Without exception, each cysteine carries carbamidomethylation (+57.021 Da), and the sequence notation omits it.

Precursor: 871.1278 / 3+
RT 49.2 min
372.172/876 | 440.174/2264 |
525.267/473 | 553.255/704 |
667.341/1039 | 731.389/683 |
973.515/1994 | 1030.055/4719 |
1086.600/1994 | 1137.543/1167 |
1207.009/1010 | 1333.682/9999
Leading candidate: (-17.03)-QAQEIIEELLKPVDESQDFIKR
Confidence in the match: high, 90%
Mods: cyclisation to pyroglutamate on the N-terminus; Elemental formula: C116H187N29O39; Precursor mass error: +2.9 ppm; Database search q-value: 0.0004; Measured neutral mass: 2610.362 Da; Residues the ladder does not order: Q1-E4, E7-L10, P12-V13, D14-R22
Labelled peaks: b4+ (440.17) | a5+ (525.27) | b5+ (553.26) | y11++ (667.34) | y12++ (731.39) | y16++ (973.52) | y17++ (1030.06) | y18++ (1086.60) | y9+ (1137.54) | y11+ (1333.68)

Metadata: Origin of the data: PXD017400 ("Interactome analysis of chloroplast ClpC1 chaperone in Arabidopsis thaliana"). Biological source: Arabidopsis thaliana. Experimental condition: material: rosette leaf, StrepTactin affinity eluate. The protease used was trypsin. Instrument used: Q Exactive.